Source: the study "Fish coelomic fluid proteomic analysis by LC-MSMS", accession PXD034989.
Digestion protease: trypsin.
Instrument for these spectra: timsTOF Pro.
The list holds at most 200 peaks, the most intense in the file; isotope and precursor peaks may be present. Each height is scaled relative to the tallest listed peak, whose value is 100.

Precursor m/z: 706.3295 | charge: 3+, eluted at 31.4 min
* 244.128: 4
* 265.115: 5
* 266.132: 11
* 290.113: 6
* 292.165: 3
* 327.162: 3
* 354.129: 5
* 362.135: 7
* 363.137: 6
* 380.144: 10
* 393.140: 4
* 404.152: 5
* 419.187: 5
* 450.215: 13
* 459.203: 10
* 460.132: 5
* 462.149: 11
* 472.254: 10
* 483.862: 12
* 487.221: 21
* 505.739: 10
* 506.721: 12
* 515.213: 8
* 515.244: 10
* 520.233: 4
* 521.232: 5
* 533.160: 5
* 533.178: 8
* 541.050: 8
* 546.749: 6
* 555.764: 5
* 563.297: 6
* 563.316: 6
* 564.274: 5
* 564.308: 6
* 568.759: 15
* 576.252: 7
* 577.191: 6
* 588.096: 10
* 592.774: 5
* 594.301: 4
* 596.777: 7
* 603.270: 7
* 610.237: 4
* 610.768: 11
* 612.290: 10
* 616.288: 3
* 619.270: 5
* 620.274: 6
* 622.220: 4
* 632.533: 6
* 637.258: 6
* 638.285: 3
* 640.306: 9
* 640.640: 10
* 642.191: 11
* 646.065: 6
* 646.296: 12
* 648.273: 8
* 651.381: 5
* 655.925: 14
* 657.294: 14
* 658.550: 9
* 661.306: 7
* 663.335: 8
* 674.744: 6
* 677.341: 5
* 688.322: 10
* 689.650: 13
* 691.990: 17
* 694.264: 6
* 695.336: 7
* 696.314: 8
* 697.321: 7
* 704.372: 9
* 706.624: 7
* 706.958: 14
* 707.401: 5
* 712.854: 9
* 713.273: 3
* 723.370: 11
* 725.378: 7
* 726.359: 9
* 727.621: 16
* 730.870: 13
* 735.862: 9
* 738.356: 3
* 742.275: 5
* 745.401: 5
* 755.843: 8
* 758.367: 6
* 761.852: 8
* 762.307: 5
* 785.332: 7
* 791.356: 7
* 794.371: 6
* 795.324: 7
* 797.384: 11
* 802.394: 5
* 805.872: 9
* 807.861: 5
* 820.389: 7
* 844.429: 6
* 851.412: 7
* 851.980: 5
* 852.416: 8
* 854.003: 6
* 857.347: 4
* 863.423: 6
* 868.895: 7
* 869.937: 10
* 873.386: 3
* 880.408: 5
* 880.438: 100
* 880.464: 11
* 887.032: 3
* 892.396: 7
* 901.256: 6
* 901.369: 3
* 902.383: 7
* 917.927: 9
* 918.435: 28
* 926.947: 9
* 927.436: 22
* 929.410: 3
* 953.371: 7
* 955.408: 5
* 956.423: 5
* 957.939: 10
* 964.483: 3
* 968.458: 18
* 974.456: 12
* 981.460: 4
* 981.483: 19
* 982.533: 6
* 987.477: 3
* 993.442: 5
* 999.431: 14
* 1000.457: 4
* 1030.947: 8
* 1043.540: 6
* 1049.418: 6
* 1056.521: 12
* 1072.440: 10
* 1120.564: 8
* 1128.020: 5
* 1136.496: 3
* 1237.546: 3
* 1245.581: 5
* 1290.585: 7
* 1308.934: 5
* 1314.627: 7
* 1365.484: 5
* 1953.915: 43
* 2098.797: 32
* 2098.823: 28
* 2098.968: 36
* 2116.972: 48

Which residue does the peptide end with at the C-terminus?
Lysine (K).

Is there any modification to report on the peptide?
The answer is no.

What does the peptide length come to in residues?
18 residues in total.

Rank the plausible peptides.
YTDYNKDVHTPGYLSSEK (99%)

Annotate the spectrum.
[(880.438, "y(8)"), (2116.972, "precursor"), (1953.915, "y(17)"), (918.435, "y(16)-NH3^2+"), (981.483, "y(9)"), (968.458, "y(17)-H2O^2+"), (568.759, "b(9)^2+"), (999.431, "b(8)"), (450.215, "y(4)"), (730.870, "y(13)^2+"), (610.768, "b(10)-NH3^2+"), (380.144, "b(3)"), (926.947, "y(16)^2+"), (917.927, "y(16)-H2O^2+"), (726.359, "y(6)"), (696.314, "b(12)^2+"), (868.895, "b(15)-H2O^2+"), (785.332, "b(6)"), (362.135, "b(3)-H2O"), (1314.627, "y(12)-H2O"), (563.297, "y(5)"), (863.423, "y(8)-NH3"), (419.187, "TPGY internal"), (619.270, "b(10)^2+"), (265.115, "b(2)"), (521.232, "DYNK internal"), (393.140, "DYN internal"), (1136.496, "b(9)"), (1237.546, "b(10)")]